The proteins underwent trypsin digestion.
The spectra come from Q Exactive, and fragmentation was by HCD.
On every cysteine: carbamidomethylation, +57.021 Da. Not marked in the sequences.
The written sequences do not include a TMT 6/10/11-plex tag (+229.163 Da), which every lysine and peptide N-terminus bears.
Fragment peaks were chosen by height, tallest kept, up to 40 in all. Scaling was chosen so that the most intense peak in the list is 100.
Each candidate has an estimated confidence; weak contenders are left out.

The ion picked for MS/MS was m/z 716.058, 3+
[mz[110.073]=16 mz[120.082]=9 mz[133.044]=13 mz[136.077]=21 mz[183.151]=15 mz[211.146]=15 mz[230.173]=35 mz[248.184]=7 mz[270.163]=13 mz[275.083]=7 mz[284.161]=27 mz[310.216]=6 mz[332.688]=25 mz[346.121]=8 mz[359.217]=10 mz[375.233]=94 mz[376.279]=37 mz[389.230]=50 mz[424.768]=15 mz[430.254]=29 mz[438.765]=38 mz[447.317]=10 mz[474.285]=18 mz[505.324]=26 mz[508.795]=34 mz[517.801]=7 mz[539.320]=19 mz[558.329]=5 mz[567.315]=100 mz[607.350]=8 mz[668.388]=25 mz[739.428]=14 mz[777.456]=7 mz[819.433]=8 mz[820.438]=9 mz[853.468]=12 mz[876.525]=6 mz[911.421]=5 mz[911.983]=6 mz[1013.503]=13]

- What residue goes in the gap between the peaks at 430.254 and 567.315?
  With a residue mass of 137.059, histidine (H) matches the gap of 137.061.

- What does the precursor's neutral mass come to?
  Neutral mass: 2145.152 Da; formula: (m/z − 1.00728) × 3.

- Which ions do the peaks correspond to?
  imm(H) at 110.073 | imm(C(cam)) at 133.044 | imm(Y) at 136.077 | internal-PL-CO at 183.151 | internal-PL at 211.146 | intact tag at 230.173 | internal-CN at 275.083 | b3^2 at 284.161 | internal-PLV at 310.216 | b4^2 at 332.688 | internal-CNA at 346.121 | b1 at 359.217 | y1 at 376.279 | b5^2 at 389.230 | b2 at 430.254 | b6^2 at 438.765 | b7^2 at 474.285 | y2 at 505.324 | b8-H2O^2 at 508.795 | b8^2 at 517.801 | a3 at 539.320 | b9-H2O^2 at 558.329 | b3 at 567.315 | y3 at 668.388 | y4 at 739.428 | b5 at 777.456 | y5 at 853.468 | b6 at 876.525 | y6 at 1013.503

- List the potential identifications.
  EAHPLVASVCNAYEK (prob. 99%)

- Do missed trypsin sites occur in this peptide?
  None.